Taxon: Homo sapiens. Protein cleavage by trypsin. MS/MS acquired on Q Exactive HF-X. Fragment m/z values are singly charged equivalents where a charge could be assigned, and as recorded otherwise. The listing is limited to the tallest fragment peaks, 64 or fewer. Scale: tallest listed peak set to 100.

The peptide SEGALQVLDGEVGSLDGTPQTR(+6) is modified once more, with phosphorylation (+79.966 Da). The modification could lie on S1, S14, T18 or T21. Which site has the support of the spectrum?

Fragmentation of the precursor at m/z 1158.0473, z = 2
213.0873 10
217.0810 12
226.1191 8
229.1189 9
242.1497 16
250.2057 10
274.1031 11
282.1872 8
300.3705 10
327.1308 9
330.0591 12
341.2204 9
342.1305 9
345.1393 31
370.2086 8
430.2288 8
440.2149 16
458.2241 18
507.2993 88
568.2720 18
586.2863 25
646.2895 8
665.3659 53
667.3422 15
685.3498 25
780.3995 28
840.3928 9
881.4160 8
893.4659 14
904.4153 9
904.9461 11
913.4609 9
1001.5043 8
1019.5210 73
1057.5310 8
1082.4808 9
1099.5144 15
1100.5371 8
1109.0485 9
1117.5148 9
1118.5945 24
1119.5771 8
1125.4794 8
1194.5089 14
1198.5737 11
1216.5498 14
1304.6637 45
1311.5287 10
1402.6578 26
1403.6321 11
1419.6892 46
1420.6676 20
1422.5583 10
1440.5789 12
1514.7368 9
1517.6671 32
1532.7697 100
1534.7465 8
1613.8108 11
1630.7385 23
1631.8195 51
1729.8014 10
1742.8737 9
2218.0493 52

Agreement with y6 at 665.3659, y7 at 780.3995 and y8 at 893.4659 is found for S14 but not for T18. The observation of y4 at 507.2993, y6 at 665.3659 and y7 at 780.3995 is consistent with S14 and inconsistent with T21. On the basis of b4 at 345.1393, b6 at 586.2863 and y13 at 1402.6578, the site that fits is S14, not S1. SEGALQVLDGEVGS(ph)LDGTPQTR(+6), with S14 as the site.

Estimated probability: 0.99
Annotation: b2 217.0810, PQ internal 226.1191, LD internal 229.1189, LQ internal 242.1497, b3 274.1031, y2 282.1872, b4-H2O 327.1308, LQV internal 341.2204, b4 345.1393, GALQ internal 370.2086, a5 430.2288, b5-H2O 440.2149, b5 458.2241, y4 507.2993, b6-H2O 568.2720, b6 586.2863, y6 665.3659, b7-H2O 667.3422, b7 685.3498, y7 780.3995, y8 893.4659, b9 913.4609, y10-H3PO4 1019.5210, b11-NH3 1082.4808, b11 1099.5144, parent-H3PO4++ 1109.0485, y10 1117.5148, y11-H3PO4 1118.5945, b12 1198.5737, y11 1216.5498, y13-H3PO4 1304.6637, y13 1402.6578, y14-H3PO4 1419.6892, y14 1517.6671, y15-H3PO4 1532.7697, y15 1630.7385, y16-H3PO4 1631.8195, y16 1729.8014